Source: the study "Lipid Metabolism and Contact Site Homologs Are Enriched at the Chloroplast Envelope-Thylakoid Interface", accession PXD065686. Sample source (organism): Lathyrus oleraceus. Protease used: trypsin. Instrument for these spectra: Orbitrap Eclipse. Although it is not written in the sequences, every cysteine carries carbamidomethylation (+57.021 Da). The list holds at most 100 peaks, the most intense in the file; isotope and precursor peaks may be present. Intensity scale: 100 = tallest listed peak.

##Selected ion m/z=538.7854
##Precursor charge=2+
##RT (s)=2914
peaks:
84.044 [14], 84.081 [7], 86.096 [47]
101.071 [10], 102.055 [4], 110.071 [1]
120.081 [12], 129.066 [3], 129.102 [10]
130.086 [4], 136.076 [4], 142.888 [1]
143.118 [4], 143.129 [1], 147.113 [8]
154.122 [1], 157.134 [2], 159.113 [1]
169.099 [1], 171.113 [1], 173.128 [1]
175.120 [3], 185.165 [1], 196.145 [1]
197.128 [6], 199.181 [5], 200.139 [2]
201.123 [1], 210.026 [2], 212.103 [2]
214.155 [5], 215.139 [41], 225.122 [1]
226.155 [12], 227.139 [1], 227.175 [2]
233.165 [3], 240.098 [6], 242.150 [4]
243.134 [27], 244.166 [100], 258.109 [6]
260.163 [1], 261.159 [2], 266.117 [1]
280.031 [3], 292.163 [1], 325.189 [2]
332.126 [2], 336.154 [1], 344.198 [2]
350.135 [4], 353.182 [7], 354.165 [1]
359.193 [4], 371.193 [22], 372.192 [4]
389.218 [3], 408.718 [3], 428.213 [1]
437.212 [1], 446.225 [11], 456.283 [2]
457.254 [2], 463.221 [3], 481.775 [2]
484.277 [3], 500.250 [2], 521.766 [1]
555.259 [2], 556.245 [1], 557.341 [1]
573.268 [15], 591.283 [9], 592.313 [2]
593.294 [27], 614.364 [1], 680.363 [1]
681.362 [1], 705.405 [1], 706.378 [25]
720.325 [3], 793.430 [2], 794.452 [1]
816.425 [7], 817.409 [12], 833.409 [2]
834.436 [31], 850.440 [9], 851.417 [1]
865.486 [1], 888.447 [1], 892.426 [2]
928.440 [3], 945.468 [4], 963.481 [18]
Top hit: IEQLFSDPK
Match confidence: almost certain
PTMs: none; Mass error: +1.2 ppm; Matched intensity: 80%; Bond coverage: 8 of 8; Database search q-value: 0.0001; Residues the ladder does not order: none
Explained peaks: y1 147.113; y2 244.166; y3 359.193; y4 446.225; y5 593.294; y6 706.378; y7 834.436; y8 963.481; b2 243.134; b3 371.193; b4 484.277; b7 833.409; y1-H2O 129.102; y1-NH3 130.086; y2-H2O 226.155; y2-NH3 227.139; y4-H2O 428.213; y7-H2O 816.425; y7-NH3 817.409; y7-H2O(2+) 408.718; y8-H2O 945.468; b2-H2O 225.122; b3-H2O 353.182; b3-NH3 354.165; a2 215.139; a4 456.283; QL-CO internal 214.155; LF-CO internal 233.165; EQ-H2O internal 240.098; QL internal 242.150; EQ internal 258.109; LF internal 261.159; FSD-H2O internal 332.126; FSD internal 350.135; QLF internal 389.218; LFSD internal 463.221; immonium E-H2O 84.044; immonium K-NH3 84.081; immonium L/I 86.096; immonium Q 101.071; immonium E 102.055; immonium F 120.081